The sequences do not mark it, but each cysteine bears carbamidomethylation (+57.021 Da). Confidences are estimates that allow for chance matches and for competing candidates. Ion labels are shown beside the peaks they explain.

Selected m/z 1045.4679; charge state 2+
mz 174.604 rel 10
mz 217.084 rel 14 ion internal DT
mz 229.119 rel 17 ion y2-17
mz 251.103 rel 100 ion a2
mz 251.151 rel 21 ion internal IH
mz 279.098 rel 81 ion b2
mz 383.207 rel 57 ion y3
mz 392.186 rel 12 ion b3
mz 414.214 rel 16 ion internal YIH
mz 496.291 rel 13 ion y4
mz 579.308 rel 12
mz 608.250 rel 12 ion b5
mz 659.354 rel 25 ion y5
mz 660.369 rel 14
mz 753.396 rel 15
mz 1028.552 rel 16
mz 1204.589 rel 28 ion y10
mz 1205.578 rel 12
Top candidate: DYLDTDYSEDTIYIHIN (probable)
Chemical formula: C93H132N20O35
Monoisotopic mass: 2088.9164 Da
Mass error: +2.3 ppm
Bonds covered: 7 of 16
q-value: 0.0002
Cleavage: one end was not made by the enzyme

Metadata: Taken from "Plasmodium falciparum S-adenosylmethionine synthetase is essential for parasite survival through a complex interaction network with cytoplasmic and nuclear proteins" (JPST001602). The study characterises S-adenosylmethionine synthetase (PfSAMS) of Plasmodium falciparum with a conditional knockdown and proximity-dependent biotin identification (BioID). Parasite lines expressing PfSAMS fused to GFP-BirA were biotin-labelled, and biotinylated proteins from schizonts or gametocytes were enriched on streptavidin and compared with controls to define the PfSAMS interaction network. Sample details: organism: Plasmodium falciparum; strain: NF54; extract: streptavidin pull-down of biotinylated proteins; method: nanoLC-MS/MS Orbitrap Exploris 480 DDA positive mode. Protease: trypsin. Fragmentation by HCD.